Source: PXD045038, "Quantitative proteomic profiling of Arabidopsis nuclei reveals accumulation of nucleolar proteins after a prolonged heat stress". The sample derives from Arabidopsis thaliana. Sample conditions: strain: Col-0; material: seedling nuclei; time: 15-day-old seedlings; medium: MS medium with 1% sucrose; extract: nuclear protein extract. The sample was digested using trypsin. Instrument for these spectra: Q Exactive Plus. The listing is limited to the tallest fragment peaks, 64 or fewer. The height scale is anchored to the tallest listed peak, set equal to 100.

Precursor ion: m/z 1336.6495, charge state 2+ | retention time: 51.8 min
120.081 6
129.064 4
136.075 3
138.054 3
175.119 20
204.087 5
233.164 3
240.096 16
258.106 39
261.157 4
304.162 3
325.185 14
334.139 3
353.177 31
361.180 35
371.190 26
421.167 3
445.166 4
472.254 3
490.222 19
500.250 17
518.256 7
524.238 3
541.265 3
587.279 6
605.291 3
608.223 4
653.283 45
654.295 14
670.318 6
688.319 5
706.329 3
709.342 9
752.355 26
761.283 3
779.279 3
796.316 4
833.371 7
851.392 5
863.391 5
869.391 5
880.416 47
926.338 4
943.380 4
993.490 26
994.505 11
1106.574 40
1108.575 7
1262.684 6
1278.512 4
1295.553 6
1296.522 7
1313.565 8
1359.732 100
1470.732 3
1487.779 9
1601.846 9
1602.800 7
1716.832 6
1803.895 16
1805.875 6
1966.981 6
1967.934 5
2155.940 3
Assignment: EQIFSTYSDNQPGVLIQVYEGER
Confidence: 0.99
Runners-up: -
Explained intensity: 82%
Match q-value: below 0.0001
Measured neutral mass: 2671.284 Da
Assignments: 120.081 = F immonium, 136.075 = Y immonium, 175.119 = y1, 233.164 = IF-CO internal, 240.096 = b2-H2O, 258.106 = b2, 261.157 = IF internal, 304.162 = y2, 353.177 = b3-H2O, 361.180 = y3, 371.190 = b3, 445.166 = SDNQ internal, 490.222 = y4, 500.250 = b4-H2O, 518.256 = b4, 587.279 = b5-H2O, 605.291 = b5, 653.283 = y5, 688.319 = b6-H2O, 706.329 = b6, 752.355 = y6, 851.392 = b7-H2O, 863.391 = y7-NH3, 869.391 = b7, 880.416 = y7, 993.490 = y8, 1106.574 = y9, 1262.684 = y11, 1295.553 = b11-H2O, 1296.522 = b11-NH3, 1313.565 = b11, 1359.732 = y12, 1470.732 = y13-NH3, 1487.779 = y13, 1601.846 = y14, 1716.832 = y15, 1803.895 = y16, 1966.981 = y17